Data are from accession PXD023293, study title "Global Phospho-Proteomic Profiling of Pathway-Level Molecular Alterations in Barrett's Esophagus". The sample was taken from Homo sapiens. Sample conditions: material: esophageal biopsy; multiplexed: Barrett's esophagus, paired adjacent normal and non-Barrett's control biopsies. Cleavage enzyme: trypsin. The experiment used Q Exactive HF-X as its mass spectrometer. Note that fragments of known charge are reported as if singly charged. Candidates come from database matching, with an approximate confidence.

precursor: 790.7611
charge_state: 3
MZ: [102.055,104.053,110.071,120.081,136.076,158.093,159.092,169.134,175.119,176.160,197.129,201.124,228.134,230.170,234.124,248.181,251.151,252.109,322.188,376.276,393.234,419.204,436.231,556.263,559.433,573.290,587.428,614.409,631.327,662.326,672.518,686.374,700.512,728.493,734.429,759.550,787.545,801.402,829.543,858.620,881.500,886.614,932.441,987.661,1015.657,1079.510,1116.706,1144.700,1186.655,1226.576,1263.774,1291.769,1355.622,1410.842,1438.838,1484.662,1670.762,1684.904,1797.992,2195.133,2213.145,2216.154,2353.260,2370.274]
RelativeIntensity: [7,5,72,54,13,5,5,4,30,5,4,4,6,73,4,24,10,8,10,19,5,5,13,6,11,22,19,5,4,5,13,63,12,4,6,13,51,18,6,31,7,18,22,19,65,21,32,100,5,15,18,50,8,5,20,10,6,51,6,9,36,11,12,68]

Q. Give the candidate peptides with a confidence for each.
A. (tmt)-K(tmt)LSVEEFFMDLHNFR (99%)

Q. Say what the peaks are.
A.
  102.06 imm(E)
  104.05 imm(M)
  110.07 imm(H)
  120.08 imm(F)
  158.09 y(1)-NH3
  175.12 y(1)
  201.12 internal LS
  230.17 tag ion
  251.15 internal LH
  252.11 internal HN
  322.19 y(2)
  419.20 y(3)-NH3
  436.23 y(3)
  556.26 y(4)-NH3
  559.43 a(1)
  573.29 y(4)
  587.43 b(1)
  672.52 a(2)
  686.37 y(5)
  700.51 b(2)
  759.55 a(3)
  787.55 b(3)
  801.40 y(6)
  858.62 a(4)
  886.61 b(4)
  932.44 y(7)
  987.66 a(5)
  1015.66 b(5)
  1079.51 y(8)
  1116.71 a(6)
  1144.70 b(6)
  1226.58 y(9)
  1263.77 a(7)
  1291.77 b(7)
  1355.62 y(10)
  1410.84 a(8)
  1438.84 b(8)
  1484.66 y(11)
  1670.76 y(13)
  1684.90 b(10)
  1797.99 b(11)
  2370.27 prec

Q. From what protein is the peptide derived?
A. Protein diaphanous homolog 1 (DIAPH1, O60610), residues 1128 to 1142.

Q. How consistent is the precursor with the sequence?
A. With a calculated m/z of 790.7609, the error comes to +0.3 ppm.